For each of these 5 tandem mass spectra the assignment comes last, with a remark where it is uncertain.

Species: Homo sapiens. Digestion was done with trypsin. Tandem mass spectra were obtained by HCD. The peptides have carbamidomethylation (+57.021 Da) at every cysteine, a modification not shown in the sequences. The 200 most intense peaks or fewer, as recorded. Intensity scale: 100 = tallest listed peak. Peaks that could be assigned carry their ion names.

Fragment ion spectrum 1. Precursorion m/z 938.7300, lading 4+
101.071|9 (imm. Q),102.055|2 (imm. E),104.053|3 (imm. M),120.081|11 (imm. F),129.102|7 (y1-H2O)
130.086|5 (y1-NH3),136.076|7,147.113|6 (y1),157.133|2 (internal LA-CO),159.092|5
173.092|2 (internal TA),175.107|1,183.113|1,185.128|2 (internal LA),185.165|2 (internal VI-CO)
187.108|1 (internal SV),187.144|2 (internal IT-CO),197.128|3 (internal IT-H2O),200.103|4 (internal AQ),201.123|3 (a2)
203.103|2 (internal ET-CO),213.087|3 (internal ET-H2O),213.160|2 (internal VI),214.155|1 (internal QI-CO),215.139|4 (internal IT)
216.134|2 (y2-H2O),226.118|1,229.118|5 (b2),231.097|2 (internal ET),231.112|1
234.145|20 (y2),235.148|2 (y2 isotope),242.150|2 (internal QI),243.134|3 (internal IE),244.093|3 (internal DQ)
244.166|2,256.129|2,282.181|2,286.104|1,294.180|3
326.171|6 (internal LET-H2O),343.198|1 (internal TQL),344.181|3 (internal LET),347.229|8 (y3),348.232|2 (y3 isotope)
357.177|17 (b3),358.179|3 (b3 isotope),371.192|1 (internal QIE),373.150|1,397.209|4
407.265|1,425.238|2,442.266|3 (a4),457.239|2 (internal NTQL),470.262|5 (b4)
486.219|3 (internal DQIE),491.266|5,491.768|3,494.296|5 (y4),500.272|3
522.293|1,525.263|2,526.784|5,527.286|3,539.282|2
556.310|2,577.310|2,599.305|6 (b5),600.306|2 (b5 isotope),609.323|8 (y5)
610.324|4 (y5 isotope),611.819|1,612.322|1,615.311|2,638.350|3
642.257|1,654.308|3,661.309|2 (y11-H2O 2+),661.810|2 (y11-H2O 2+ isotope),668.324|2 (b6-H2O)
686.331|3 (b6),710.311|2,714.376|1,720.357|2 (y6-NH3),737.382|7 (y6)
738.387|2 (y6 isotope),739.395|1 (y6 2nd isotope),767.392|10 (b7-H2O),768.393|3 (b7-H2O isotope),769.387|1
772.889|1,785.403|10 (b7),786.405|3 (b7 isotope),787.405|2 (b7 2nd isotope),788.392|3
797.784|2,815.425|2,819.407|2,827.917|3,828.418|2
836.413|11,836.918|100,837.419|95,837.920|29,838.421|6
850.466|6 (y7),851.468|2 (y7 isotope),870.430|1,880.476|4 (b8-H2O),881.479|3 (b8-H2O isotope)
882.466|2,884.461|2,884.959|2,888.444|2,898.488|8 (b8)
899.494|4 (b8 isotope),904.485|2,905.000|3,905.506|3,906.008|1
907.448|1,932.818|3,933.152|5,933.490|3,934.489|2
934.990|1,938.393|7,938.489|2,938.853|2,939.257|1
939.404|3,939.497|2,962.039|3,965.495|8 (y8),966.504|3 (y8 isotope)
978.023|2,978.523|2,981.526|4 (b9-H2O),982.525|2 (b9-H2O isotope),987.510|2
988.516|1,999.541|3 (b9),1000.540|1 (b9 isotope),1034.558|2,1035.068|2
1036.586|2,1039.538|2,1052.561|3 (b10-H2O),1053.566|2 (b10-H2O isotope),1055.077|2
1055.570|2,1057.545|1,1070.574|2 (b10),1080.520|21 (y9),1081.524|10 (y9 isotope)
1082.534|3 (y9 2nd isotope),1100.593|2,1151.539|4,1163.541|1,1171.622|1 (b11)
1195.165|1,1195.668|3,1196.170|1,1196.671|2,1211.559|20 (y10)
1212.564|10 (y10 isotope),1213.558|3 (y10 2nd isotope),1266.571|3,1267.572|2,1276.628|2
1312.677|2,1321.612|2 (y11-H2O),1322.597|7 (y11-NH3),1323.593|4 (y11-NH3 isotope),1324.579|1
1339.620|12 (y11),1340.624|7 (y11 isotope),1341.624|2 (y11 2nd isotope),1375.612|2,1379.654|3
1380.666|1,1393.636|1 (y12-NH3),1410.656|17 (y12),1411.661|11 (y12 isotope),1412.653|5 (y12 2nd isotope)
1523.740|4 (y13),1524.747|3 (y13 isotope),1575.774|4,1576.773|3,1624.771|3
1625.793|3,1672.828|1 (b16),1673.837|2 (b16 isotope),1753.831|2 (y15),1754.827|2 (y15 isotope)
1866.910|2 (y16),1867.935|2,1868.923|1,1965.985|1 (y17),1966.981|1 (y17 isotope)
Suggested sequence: LDQIESVITATSANTQLVLETLAQMDDLQDFLSK with an M+1 precursor (prob. 0.80); or LDQIESVITATSAN[+0.9840]TQLVLETLAQMDDLQDFLSK (prob. 0.05)
A deamidated peptide is hard to tell from a heavier isotope of the unmodified one.
Neutral mass: 3750.891 Da (M+1 peak)

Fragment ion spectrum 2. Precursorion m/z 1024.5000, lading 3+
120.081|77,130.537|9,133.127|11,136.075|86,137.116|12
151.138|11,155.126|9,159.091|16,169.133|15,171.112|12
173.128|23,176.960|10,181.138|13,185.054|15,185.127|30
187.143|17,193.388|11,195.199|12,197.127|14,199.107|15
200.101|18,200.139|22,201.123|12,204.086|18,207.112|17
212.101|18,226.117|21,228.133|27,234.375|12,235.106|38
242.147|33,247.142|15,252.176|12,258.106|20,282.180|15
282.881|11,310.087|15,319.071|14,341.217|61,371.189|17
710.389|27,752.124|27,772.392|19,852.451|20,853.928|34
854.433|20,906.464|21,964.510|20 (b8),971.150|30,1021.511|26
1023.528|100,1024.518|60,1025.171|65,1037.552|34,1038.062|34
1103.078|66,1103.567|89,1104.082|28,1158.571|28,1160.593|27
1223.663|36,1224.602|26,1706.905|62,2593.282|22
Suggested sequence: [+42.0106]-RSAPQREPSTGRHACDTSEHKNRHSK (prob. 0.60); or LQSVCTEDSYAAEVVGPPRPASGRSQPGR (prob. 0.15)
Different peptides fit this precursor.
Neutral mass: 3070.478 Da

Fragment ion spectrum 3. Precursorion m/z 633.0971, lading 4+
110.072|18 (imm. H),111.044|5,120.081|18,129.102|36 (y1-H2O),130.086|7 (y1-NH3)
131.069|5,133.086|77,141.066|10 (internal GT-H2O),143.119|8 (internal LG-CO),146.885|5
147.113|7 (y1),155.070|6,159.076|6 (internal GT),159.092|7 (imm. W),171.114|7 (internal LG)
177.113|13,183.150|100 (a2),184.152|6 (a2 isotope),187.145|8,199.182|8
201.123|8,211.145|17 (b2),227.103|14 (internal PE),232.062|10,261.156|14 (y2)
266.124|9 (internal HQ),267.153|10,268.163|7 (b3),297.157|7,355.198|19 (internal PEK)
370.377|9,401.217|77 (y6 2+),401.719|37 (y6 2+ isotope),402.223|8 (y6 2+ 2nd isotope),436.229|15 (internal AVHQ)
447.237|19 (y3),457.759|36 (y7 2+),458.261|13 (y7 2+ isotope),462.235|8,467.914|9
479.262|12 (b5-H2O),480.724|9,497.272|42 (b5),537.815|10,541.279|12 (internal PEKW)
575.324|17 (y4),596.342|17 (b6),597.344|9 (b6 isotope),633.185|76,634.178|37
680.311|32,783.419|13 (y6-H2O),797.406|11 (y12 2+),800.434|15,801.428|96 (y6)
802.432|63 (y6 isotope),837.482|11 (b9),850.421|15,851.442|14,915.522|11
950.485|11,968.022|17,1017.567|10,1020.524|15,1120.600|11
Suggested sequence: PLGTQVAVAVHQWLDIPEKWNK (prob. 0.99)
Neutral mass: 2528.359 Da
Order not shown by the fragments: P1-L2, T4-Q5, A7-A9, H11-D15, P17-E18

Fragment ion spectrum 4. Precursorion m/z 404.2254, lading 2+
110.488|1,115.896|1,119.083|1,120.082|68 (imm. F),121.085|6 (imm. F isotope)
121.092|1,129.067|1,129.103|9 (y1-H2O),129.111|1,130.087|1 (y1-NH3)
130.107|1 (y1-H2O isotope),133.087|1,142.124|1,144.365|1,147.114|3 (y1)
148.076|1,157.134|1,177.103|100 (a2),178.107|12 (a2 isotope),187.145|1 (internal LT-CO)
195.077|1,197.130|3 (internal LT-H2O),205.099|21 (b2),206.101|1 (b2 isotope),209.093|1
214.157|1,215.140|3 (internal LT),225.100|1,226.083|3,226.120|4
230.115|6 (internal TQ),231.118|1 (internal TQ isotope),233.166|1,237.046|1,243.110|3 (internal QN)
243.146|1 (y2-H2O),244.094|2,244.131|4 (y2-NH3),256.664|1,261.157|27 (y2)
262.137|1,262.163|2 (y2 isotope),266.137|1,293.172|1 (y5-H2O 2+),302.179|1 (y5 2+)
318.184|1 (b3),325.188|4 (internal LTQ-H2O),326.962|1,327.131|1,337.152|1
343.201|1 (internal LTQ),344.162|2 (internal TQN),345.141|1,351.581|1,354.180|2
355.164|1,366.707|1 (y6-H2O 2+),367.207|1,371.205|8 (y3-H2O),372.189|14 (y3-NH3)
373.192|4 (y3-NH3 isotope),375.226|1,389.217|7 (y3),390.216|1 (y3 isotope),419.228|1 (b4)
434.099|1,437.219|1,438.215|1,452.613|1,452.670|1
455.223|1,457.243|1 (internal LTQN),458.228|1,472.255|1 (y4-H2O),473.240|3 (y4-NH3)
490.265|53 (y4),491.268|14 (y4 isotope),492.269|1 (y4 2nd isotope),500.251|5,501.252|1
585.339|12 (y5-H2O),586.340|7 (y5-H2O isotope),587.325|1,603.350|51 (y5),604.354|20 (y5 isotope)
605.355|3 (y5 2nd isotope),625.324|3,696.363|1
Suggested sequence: GFLTQNK (prob. 0.99)
Neutral mass: 806.436 Da
Order not shown by the fragments: G1-F2

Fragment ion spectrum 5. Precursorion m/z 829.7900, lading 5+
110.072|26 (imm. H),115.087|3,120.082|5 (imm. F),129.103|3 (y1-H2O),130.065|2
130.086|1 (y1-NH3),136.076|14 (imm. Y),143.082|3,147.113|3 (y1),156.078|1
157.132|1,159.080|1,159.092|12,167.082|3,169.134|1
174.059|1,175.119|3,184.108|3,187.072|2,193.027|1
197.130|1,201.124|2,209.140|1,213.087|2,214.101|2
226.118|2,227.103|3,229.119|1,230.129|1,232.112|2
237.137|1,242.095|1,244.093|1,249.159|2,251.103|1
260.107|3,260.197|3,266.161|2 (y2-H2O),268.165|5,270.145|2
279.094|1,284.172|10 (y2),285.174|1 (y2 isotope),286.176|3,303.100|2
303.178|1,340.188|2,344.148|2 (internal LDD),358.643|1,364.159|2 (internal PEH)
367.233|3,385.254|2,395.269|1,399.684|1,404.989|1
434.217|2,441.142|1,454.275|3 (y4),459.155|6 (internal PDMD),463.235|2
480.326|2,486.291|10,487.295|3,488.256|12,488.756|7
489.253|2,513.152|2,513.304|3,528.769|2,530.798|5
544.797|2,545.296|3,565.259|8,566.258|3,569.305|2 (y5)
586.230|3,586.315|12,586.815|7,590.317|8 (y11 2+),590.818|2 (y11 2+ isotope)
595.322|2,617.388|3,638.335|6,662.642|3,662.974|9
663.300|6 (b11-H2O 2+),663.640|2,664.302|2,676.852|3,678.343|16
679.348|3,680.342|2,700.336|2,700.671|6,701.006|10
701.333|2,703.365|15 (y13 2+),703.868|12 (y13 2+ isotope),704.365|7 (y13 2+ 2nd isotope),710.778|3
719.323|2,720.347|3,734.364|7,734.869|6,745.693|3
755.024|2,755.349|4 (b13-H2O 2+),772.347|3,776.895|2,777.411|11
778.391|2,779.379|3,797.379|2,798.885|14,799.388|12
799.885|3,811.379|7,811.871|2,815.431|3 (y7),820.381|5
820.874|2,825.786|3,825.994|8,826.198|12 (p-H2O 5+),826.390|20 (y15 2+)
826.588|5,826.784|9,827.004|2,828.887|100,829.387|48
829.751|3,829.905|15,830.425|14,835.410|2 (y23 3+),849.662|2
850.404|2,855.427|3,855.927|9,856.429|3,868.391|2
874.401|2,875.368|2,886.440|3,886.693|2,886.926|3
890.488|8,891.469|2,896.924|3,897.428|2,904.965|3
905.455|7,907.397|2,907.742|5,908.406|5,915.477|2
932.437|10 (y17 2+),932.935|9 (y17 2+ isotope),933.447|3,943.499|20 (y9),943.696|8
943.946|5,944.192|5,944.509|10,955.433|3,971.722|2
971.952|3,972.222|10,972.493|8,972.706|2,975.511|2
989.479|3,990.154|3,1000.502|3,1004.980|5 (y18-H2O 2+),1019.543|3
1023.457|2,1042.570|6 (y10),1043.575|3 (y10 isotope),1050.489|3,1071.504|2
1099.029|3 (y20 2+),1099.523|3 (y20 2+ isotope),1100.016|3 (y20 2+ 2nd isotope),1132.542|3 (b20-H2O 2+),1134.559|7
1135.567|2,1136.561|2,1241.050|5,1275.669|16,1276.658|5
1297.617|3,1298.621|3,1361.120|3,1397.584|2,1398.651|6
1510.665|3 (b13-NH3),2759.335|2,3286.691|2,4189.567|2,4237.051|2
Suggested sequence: [-17.0265]-QMLDDFGPHRYIANLGHGLYPDMDPEHVGAFVDAVHK (prob. 0.90)
Neutral mass: 4143.914 Da
Order not shown by the fragments: Q1-N14, L15-H17, G18-Y20, P21-D22, M23-D24, P25-E26, G29-A30, F31-V32, A34-V35
Likely interfering peptide: RIPIHNEDITYDELVLMMQR (3+, m/z 829.42): 175.119 = y1, 303.178 = y2, 434.217 = y3, 480.326 = b4, 565.259 = y4, 617.388 = b5, 678.343 = y5, 777.411 = y6, 1019.543 = y8, 1134.559 = y9